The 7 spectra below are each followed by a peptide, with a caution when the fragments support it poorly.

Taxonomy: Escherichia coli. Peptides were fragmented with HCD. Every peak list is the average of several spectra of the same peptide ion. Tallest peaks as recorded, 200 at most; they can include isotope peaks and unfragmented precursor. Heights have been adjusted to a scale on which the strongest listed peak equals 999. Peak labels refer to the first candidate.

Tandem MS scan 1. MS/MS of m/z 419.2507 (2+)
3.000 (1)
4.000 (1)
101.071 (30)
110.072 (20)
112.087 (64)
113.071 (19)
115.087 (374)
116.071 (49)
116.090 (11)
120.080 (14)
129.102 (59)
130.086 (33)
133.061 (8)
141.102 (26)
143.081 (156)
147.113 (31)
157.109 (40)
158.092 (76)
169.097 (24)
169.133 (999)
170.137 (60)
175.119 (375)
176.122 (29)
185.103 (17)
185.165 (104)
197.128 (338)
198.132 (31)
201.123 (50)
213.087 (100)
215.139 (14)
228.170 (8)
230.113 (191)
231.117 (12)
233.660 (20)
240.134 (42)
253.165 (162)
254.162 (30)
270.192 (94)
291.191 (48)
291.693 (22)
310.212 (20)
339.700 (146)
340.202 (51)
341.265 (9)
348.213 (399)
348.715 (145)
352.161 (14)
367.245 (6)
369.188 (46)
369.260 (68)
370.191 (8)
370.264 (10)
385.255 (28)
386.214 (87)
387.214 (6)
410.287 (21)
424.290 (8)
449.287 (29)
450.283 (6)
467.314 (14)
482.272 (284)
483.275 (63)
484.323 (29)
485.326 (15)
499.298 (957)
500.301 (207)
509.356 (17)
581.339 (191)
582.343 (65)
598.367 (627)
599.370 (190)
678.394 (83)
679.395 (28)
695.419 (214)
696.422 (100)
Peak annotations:
y1	133.061
y2	230.113
y3	386.214
y4	499.298
y5	598.367
y6	695.419
y6 2+	348.213
b2	143.081
b3	240.134
y2-NH3	213.087
y3-NH3	369.188
y4-NH3	482.272
y5-NH3	581.339
y6-NH3	678.394
y6-NH3 2+	339.700
a2	115.087
internal AP-CO	141.102
internal AP	169.097
internal PV-CO	169.133
internal PV	197.128
internal RP	254.162
internal IR	270.192
internal PVI	310.212
internal IRP	367.245
internal VIR	369.260
immonium R-NH3	112.087
a2 isotope	116.090
internal PV-CO isotope	170.137
internal PV isotope	198.132
y2 isotope	231.117
y6-NH3 2+ isotope	340.202
y6 2+ isotope	348.715
y3-NH3 isotope	370.191
internal VIR isotope	370.264
y3 isotope	387.214
y4-NH3 isotope	483.275
y4 isotope	500.301
y5-NH3 isotope	582.343
y5 isotope	599.370
y6-NH3 isotope	679.395
y6 isotope	696.422
Interpretation: AAPVIRPN
ID confidence: confident, 99%

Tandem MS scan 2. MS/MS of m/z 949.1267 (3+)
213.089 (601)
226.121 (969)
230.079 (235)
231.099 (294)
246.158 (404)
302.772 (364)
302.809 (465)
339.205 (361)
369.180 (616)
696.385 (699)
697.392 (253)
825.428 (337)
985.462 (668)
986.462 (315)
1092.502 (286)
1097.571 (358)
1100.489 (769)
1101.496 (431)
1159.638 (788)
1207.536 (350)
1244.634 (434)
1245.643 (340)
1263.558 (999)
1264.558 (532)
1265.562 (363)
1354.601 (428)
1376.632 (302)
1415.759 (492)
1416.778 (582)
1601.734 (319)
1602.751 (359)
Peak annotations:
y2	246.158
y6	696.385
y7	825.428
y8	985.462
y9	1100.489
y10	1263.558
y11	1376.632
y13	1601.734
b10	1097.571
b11	1244.634
internal TE-H2O	213.089
internal PQ	226.121
internal TE	231.099
internal PQI	339.205
y6 isotope	697.392
y8 isotope	986.462
y9 isotope	1101.496
b11 isotope	1245.643
y10 isotope	1264.558
y10 2nd isotope	1265.562
y13 isotope	1602.751
Interpretation: ALTEEGFLHVFPQIYDC(+57.02)EGFFVAR
ID confidence: fairly confident, 90%

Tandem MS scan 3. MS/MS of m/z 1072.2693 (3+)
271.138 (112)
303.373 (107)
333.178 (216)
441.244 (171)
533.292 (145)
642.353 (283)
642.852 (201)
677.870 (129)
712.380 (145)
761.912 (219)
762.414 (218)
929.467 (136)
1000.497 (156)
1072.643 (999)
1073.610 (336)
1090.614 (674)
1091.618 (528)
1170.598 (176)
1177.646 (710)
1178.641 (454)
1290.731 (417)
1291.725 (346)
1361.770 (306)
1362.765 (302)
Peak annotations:
y3	333.178
y5	533.292
y10	1090.614
y11	1177.646
y12	1290.731
y13	1361.770
b3	271.138
b5	441.244
b11	929.467
b12	1000.497
b14	1170.598
y10 isotope	1091.618
y11 isotope	1178.641
y12 isotope	1291.725
y13 isotope	1362.765
Interpretation: AAQGLSTSAAAAGLIASVVTLAISPLSFLSIADK
ID confidence: fairly confident, 90%

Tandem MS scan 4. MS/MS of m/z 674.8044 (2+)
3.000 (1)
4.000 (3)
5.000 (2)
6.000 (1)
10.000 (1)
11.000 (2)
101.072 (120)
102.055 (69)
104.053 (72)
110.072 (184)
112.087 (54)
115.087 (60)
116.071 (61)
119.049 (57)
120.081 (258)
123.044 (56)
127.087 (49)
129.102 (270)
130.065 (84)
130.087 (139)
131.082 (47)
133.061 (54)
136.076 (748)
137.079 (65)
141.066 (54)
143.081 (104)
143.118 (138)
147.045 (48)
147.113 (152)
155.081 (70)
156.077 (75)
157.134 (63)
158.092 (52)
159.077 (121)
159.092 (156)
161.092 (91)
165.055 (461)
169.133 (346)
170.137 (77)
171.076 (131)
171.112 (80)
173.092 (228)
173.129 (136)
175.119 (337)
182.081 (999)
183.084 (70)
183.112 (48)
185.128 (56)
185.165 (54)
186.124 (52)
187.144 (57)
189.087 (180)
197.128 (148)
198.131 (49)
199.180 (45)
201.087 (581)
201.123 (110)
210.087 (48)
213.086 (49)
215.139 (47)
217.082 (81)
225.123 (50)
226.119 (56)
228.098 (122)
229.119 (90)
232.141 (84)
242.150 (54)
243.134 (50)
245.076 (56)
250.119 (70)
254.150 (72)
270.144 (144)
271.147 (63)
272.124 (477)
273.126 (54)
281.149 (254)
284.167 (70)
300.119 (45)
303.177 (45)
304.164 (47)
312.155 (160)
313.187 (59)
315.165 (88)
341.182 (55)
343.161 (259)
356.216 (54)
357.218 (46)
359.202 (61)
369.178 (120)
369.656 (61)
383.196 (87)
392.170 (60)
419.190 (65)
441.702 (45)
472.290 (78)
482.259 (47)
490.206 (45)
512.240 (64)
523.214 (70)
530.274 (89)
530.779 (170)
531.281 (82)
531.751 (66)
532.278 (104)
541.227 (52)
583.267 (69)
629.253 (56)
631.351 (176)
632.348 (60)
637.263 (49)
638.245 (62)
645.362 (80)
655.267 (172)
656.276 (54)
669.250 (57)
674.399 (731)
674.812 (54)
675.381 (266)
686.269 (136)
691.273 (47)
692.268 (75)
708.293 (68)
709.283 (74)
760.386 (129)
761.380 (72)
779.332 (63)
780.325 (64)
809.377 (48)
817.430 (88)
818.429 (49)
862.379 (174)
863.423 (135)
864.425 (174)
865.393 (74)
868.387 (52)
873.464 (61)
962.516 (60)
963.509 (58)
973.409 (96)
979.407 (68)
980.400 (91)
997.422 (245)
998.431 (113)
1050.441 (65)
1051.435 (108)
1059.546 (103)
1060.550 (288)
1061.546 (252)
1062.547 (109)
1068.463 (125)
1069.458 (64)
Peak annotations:
y1	182.081
y2	281.149
b2	201.087
b3	272.124
b4	343.161
b7	629.253
b8	686.269
b11	997.422
b12	1068.463
b8-NH3	669.250
b11-H2O	979.407
b11-NH3	980.400
b12-H2O	1050.441
b12-NH3	1051.435
a2	173.092
a4	315.165
precursor 2+	674.812
internal GPV	254.150
internal PVD	312.155
internal GPVD	369.178
internal PVDA	383.196
internal PVDAV	482.259
immonium E	102.055
immonium Y	136.076
immonium Y isotope	137.079
y1 isotope	183.084
b3 isotope	273.126
b11 isotope	998.431
b12 isotope	1069.458
Interpretation: AEAAN(+0.98)GNGPVDAVY
ID confidence: tentative, 60%
Other possibilities: AEAANGN(+0.98)GPVDAVY [tentative, 40%]

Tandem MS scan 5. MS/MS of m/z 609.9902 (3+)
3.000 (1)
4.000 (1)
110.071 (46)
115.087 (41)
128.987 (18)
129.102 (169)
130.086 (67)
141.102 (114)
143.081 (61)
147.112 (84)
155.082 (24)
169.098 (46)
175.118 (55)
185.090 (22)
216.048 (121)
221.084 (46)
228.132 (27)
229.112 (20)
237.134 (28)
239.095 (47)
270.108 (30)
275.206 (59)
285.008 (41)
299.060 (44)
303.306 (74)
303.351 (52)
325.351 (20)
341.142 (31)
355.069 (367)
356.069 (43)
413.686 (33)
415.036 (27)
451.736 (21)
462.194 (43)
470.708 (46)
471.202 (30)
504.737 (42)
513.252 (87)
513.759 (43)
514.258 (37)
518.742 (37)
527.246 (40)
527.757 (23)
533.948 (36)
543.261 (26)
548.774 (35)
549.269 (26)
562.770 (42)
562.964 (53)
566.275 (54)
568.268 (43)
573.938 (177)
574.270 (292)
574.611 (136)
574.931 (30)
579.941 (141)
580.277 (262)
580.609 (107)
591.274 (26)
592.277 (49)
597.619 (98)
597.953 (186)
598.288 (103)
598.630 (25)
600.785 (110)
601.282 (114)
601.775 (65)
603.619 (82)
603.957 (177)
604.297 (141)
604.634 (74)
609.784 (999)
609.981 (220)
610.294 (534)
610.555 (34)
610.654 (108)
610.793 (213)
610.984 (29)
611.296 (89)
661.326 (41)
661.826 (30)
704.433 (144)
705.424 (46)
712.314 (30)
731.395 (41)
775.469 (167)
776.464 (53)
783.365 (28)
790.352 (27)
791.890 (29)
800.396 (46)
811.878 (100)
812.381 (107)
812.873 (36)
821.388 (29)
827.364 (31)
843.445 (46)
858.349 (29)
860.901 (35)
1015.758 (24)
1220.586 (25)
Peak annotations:
y1	147.112
y2	275.206
y6	704.433
y7	775.469
y13 2+	731.395
y15 2+	843.445
b2	143.081
b8 2+	413.686
b9 2+	470.708
b10 2+	527.246
b11 2+	562.770
y1-H2O	129.102
y1-NH3	130.086
b9-NH3 2+	462.194
b10-NH3 2+	518.742
b14-NH3 2+	712.314
a2	115.087
precursor 3+	609.981
immonium H	110.071
b9 2+ isotope	471.202
b10 2+ isotope	527.757
y7 isotope	776.464
Interpretation: AASHSKDENLATNTIKK
ID confidence: confident, 99%

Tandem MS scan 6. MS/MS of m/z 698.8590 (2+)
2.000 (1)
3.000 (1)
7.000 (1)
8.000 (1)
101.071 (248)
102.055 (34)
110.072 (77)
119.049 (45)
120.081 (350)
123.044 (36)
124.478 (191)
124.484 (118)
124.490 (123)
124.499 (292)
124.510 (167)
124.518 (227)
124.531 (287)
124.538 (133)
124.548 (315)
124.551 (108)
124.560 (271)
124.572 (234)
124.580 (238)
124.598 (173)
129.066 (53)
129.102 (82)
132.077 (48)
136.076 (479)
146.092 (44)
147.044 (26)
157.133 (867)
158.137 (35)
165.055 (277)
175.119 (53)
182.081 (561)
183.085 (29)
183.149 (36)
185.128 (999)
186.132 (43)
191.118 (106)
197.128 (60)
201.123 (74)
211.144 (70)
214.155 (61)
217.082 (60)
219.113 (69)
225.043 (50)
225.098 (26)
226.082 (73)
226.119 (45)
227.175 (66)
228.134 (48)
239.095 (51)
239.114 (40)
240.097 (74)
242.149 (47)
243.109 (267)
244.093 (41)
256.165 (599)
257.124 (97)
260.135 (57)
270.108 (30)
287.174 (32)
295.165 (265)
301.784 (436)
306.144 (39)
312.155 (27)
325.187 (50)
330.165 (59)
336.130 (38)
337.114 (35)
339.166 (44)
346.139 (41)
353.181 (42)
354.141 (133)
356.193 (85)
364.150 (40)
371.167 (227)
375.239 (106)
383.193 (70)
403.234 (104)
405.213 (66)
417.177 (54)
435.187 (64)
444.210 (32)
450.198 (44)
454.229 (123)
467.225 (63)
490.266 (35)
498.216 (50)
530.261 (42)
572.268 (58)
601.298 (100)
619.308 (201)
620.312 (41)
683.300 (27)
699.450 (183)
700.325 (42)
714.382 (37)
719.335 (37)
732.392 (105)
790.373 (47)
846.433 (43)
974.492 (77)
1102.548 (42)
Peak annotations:
y1	182.081
y2	295.165
b2	185.128
b3	256.165
b4	403.234
b5	490.266
b6	619.308
b7	732.392
b8	846.433
b9	974.492
b10	1102.548
y3-H2O	405.213
b6-H2O	601.298
b7-H2O	714.382
a2	157.133
a4	375.239
internal AFS	306.144
internal SEI-H2O	312.155
internal SEI	330.165
internal FSE-H2O	346.139
internal INQ	356.193
internal FSE	364.150
internal NQQ	371.167
internal AFSE	435.187
internal SEIN	444.210
immonium Q	101.071
immonium E	102.055
immonium F	120.081
immonium Y	136.076
a2 isotope	158.137
y1 isotope	183.085
b2 isotope	186.132
b6 isotope	620.312
Interpretation: ALAFSEINQQLY
ID confidence: confident, 99%

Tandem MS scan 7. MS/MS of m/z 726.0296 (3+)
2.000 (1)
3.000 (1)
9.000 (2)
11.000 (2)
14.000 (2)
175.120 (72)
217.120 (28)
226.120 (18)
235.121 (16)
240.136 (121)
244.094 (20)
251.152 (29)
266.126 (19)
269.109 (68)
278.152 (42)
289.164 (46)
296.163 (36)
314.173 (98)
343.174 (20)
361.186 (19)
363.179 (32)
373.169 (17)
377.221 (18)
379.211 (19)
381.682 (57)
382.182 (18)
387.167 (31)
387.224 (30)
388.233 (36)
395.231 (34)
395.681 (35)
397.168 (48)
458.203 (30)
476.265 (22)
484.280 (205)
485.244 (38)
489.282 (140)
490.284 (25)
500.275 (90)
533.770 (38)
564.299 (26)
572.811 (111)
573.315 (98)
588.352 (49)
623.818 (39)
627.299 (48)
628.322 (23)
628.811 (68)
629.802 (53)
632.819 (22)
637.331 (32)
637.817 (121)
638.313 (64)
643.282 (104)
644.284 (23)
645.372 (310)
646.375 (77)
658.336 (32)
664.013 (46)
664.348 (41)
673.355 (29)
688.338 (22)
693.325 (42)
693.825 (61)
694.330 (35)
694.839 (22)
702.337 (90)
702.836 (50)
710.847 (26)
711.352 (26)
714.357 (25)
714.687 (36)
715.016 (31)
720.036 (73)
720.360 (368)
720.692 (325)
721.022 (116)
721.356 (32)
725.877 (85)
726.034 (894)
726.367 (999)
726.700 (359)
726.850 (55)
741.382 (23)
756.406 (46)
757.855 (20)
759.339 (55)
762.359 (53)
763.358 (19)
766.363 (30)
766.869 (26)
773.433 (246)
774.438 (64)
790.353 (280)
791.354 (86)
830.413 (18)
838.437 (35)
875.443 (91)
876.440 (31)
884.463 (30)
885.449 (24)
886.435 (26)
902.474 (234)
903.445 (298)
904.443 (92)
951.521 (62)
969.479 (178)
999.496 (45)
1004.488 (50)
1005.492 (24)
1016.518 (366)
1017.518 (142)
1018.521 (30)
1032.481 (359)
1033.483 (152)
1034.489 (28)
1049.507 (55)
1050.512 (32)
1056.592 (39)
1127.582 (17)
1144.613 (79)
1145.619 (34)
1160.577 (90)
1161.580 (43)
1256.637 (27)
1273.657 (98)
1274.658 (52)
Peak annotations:
y1	175.120
y2	289.164
y3	388.233
y4	489.282
y5	588.352
y6	645.372
y7	773.433
y8	902.474
y9	1016.518
y10	1144.613
y10 2+	572.811
y11	1273.657
y11 2+	637.331
y17 3+	664.013
b3	343.174
b4	458.203
b6	643.282
b7	790.353
b7 2+	395.681
b8	903.445
b9	1032.481
b10	1160.577
b11 2+	637.817
b12 2+	702.337
b13 2+	766.363
y7-NH3	756.406
y8-H2O	884.463
y9-NH3	999.496
y10-NH3	1127.582
y10-NH3 2+	564.299
b7-NH3 2+	387.167
b11-H2O 2+	628.811
b12-H2O 2+	693.325
b12-NH3 2+	693.825
b13-NH3 2+	757.855
a7	762.359
a8	875.443
a9	1004.488
precursor-H2O 3+	720.036
precursor-NH3 3+	720.360
precursor 3+	726.034
internal NE	244.094
y4 isotope	490.284
y10 2+ isotope	573.315
b11 2+ isotope	638.313
b6 isotope	644.284
y6 isotope	646.375
y17 3+ isotope	664.348
b12-NH3 2+ isotope	694.330
b12-NH3 2+ 2nd isotope	694.839
b12 2+ isotope	702.836
precursor-NH3 3+ isotope	720.692
precursor-NH3 3+ 2nd isotope	721.022
precursor-NH3 3+ 3rd isotope	721.356
precursor 3+ isotope	726.367
precursor 3+ 2nd isotope	726.700
a7 isotope	763.358
b13 2+ isotope	766.869
y7 isotope	774.438
b7 isotope	791.354
a8 isotope	876.440
b8 isotope	904.443
a9 isotope	1005.492
y9 isotope	1017.518
y9 2nd isotope	1018.521
b9 isotope	1033.483
b9 2nd isotope	1034.489
y10 isotope	1145.619
b10 isotope	1161.580
y11 isotope	1274.658
Interpretation: ADRDANFIEKNEQGVTVNR
ID confidence: confident, 99%